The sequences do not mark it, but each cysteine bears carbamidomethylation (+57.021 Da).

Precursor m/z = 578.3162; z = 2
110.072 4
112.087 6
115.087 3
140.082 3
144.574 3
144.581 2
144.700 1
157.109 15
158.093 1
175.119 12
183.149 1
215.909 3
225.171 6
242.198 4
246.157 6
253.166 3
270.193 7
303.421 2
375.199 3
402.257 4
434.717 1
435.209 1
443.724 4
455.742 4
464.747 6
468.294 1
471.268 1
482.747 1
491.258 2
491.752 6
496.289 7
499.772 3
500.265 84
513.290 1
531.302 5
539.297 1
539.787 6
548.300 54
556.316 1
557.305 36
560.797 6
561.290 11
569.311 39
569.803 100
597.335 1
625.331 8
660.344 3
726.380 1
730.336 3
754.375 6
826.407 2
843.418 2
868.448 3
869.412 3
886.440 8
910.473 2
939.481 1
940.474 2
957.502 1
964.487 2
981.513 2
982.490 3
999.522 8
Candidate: RLPEEERAR
Reliability: almost certain, 99%
Not ruled out: nothing close
Modified residues: none; Mass error: +1.9 ppm; Share of listed intensity explained: 68%; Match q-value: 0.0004; Protein's organism: Candidatus Nitrospira; Precursor neutral mass: 1154.618 Da; Order not fixed by the main ion series: P3-E4
Interpreted peaks: 175.119 is y1+, 246.157 is y2+, 402.257 is y3+, 531.302 is y4+, 660.344 is y5+, 886.440 is y7+, 443.724 is y7++, 999.522 is y8+, 500.265 is y8++, 270.193 is b2+, 496.289 is b4+, 625.331 is b5+, 754.375 is b6+, 910.473 is b7+, 455.742 is b7++, 981.513 is b8+, 491.258 is b8++, 157.109 is y1-H2O+, 158.093 is y1-NH3+, 513.290 is y4-H2O+, 869.412 is y7-NH3+, 434.717 is y7-H2O++, 435.209 is y7-NH3++, 982.490 is y8-NH3+, 491.752 is y8-NH3++, 253.166 is b2-NH3+, 964.487 is b8-NH3+, 482.747 is b8-NH3++, 242.198 is a2+, 468.294 is a4+, 597.335 is a5+, 726.380 is a6+, 569.311 is precursor-H2O++, 569.803 is precursor-NH3++, 112.087 is imm R-NH3

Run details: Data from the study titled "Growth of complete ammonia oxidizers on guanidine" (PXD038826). Species: Candidatus Nitrospira inopinata. Protease for the digest: trypsin. Instrument: Q Exactive HF (fragmentation by HCD).